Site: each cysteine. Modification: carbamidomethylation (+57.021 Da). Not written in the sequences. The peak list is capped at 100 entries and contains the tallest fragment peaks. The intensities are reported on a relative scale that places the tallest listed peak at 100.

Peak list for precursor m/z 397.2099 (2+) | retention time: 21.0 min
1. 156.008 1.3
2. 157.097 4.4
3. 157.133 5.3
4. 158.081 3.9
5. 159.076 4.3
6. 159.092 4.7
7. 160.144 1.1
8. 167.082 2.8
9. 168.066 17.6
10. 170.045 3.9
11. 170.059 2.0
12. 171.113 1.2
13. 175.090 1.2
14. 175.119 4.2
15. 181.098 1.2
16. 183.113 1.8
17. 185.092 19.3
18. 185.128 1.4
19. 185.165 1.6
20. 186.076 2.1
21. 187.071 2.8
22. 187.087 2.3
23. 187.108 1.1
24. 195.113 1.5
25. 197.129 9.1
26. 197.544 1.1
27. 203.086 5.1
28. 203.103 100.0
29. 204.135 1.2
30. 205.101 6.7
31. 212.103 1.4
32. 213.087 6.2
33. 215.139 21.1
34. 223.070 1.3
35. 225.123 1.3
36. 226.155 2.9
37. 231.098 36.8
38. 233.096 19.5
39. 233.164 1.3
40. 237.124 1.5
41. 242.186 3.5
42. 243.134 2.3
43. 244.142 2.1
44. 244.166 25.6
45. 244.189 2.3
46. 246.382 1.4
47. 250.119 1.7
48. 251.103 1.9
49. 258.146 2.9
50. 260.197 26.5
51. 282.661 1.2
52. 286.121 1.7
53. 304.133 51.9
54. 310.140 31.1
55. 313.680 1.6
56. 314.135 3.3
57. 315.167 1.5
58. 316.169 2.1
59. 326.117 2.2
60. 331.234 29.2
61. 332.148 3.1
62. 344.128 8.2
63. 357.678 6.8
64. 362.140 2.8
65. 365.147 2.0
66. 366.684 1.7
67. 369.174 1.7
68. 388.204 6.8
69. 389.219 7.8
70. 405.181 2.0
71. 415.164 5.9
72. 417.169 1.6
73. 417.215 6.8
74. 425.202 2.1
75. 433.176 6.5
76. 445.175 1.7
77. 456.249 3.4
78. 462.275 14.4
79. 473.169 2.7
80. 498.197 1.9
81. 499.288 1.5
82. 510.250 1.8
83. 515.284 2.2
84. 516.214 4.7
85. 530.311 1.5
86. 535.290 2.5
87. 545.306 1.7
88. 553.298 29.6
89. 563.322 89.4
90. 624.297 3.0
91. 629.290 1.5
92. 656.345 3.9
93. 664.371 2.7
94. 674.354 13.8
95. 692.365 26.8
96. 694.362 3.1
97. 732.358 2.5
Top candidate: TETMAIK, 99%
Mods: none
Monoisotopic mass: 792.4051 Da
Error: +0.1 ppm
Intensity explained: 62%
Cleavages seen: 5 of 6
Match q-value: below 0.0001
Protein: 3-oxoacyl-[acyl-carrier-protein] synthase 2 (fabF, O67612)
Residues: 315-321
Organism: Aquifex aeolicus
Measured neutral mass: 792.405 Da
Order not shown by the fragments: I6-K7
Peak labels: 260.197 -> y2, 331.234 -> y3, 462.275 -> y4, 563.322 -> y5, 692.365 -> y6, 231.098 -> b2, 332.148 -> b3, 242.186 -> y2-H2O, 545.306 -> y5-H2O, 674.354 -> y6-H2O, 213.087 -> b2-H2O, 314.135 -> b3-H2O, 445.175 -> b4-H2O, 516.214 -> b5-H2O, 203.103 -> a2, 388.204 -> p-H2O 2+, 157.133 -> AI-CO internal, 175.090 -> MA-CO internal, 185.128 -> AI internal, 203.086 -> MA internal, 205.101 -> TM-CO internal, 233.096 -> TM internal, 286.121 -> TMA-H2O internal, 304.133 -> TMA internal, 316.169 -> MAI internal, 344.128 -> ETM-H2O internal, 362.140 -> ETM internal, 417.215 -> TMAI internal, 433.176 -> ETMA internal

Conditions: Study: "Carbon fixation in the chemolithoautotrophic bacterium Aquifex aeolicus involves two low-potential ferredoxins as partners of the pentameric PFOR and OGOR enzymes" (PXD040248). The sample was taken from Aquifex aeolicus. Experimental condition: strain: VF5; material: cells; medium: SME mineral medium with thiosulfate under H2/CO2; time: late exponential phase; extract: total protein extract (5% SDS), S-Trap digestion. The peptides come from proteins digested with trypsin. The measurements used Q Exactive as the mass spectrometer and HCD for fragmentation.